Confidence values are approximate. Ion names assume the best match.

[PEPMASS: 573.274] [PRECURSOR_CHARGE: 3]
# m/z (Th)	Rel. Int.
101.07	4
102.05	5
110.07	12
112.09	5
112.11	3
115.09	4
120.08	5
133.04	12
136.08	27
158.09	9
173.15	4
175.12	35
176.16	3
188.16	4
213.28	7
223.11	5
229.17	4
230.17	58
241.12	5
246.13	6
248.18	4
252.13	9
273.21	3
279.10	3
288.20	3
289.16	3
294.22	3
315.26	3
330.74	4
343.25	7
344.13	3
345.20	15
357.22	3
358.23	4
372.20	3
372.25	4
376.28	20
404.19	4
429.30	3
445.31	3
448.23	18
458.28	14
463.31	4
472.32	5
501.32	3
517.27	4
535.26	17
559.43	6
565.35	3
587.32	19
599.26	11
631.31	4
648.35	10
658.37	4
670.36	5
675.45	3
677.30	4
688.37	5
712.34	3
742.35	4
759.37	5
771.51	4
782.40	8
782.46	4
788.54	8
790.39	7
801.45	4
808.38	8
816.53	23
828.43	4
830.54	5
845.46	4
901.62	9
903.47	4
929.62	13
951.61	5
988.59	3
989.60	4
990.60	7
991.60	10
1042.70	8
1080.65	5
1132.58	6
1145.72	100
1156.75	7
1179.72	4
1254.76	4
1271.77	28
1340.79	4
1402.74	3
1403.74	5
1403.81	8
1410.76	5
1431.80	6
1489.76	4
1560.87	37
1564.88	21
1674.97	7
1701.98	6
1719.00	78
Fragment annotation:
175.12 y1
289.16 y2
599.26 y4
712.34 y5
345.20 b1
458.28 b2
587.32 b3
688.37 b4
158.09 y1-NH3
372.20 y3-CH4SO
535.26 y4-CH4SO
648.35 y5-CH4SO
808.38 y6-CH4SO
670.36 b4-H2O
828.43 b6-H2O
102.05 Imm-E
112.09 Imm-R-NH3
133.04 Imm-C(cam)
136.08 Imm-Y
230.17 tag ion
Interpretation: [+229.1629]-DLETGTC[+57.0215]IYM[+15.9949]NR
Assignment confidence: 0.99
Formula: C68[13C]4H117N18[15N]O25S2; Monoisotopic mass: 1716.8014 Da; Protein: Clathrin heavy chain 1 (CLTC, Q00610); Position in protein: 286-297; Organism: Homo sapiens; Measured neutral mass: 1716.800 Da; Residues the ladder does not order: G5-C7, Y9-M10

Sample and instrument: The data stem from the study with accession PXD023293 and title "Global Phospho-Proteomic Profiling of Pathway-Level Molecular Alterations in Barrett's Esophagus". This one is from Homo sapiens. Sample conditions: material: esophageal biopsy; multiplexed: Barrett's esophagus, paired adjacent normal and non-Barrett's control biopsies. Protein cleavage by trypsin. The mass spectrometer was Q Exactive HF-X. Fragment peaks have been charge-reduced to 1+ wherever their charge could be determined.